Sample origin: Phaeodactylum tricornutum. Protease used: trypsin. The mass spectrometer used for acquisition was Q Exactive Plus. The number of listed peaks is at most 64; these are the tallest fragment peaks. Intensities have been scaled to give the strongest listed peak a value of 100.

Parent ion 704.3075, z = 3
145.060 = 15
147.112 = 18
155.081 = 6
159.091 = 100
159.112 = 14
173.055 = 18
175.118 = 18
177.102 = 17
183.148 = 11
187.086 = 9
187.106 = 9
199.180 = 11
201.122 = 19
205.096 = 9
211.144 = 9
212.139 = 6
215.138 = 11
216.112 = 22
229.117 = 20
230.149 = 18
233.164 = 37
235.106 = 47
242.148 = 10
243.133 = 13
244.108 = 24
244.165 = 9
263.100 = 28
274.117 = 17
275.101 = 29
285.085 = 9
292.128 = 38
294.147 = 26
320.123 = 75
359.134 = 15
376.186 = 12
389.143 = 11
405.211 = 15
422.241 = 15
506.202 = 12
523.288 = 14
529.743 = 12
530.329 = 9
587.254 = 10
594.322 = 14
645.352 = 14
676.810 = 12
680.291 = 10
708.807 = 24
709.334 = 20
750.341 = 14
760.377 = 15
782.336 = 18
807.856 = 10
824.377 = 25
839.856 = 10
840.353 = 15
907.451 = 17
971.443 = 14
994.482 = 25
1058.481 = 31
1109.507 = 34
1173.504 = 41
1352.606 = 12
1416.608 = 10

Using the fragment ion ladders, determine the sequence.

The precursor ion (m/z 704.3075, charge 3+) has a neutral mass of 2109.901 Da.

y-ion ladder, read starting at the C-terminus, from H2O plus a proton (19.018):
y1 147.112: +128.094 = K
y2 294.147: +147.035 = M(+15.99)
y3 422.241: +128.094 = K
y4 523.288: +101.047 = T
y5 594.322: +71.034 = A
y7 824.377: +230.055 = maybe D + D
y8 971.443: +147.066 = F
y9 1058.481: +87.038 = S
y10 1173.504: +115.023 = D
y12 1416.608: +243.104 = possibly D + K, or D + Q, or E + N, or G + W
Difference between MH+ and the last y ion: 694.30 = an open gap

b ladder (N-terminus first), start = proton (1.007):
b2 173.055: +172.048 = possibly D + G
b3 320.123: +147.068 = F

b 320.123 plus y 1416.608 differs from the neutral mass plus two protons by 375.18 = an open gap

Combined: (172.048 Da)F(375.18 Da)(243.104 Da)DSF(230.055 Da)ATKM(+15.99)K. These steps give only the mass of each gap.

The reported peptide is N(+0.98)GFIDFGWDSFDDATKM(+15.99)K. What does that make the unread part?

The gap of 172.048 is N(+0.98)G, calculated 172.048.
The gap of 375.18 is IDF, calculated 375.179.
The gap of 243.104 is GW, calculated 243.101.
The gap of 230.055 is DD, calculated 230.054.
Whole peptide: calculated 2109.899 Da, measured 2109.901.

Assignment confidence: 0.98
Explained peaks: 145.060 a(2)+; 147.112 y(1)+; 159.091 imm. W; 173.055 b(2)+; 177.102 int. GF-CO; 201.122 int. ID-CO; 205.096 int. GF; 216.112 int. GW-CO; 229.117 int. ID; 230.149 y(2)-CH4SO+; 235.106 int. SF; 244.108 int. GW; 263.100 int. DF; 292.128 a(3)+; 294.147 y(2)+; 320.123 b(3)+; 359.134 int. GWD; 376.186 int. FID; 389.143 int. WDS; 405.211 y(3)-NH3+; 422.241 y(3)+; 506.202 int. DFGW; 523.288 y(4)+; 529.743 y(9)++; 530.329 y(5)-CH4SO+; 587.254 y(10)++; 594.322 y(5)+; 645.352 y(6)-CH4SO+; 676.810 y(12)-CH4SO++; 680.291 y(11)++; 708.807 y(12)++; 750.341 y(13)-CH4SO++; 760.377 y(7)-CH4SO+; 782.336 y(13)++; 807.856 y(14)-CH4SO++; 824.377 y(7)+; 839.856 y(14)++; 840.353 y(14)++ iso1; 907.451 y(8)-CH4SO+; 971.443 y(8)+; 994.482 y(9)-CH4SO+; 1058.481 y(9)+; 1109.507 y(10)-CH4SO+; 1173.504 y(10)+; 1352.606 y(12)-CH4SO+; 1416.608 y(12)+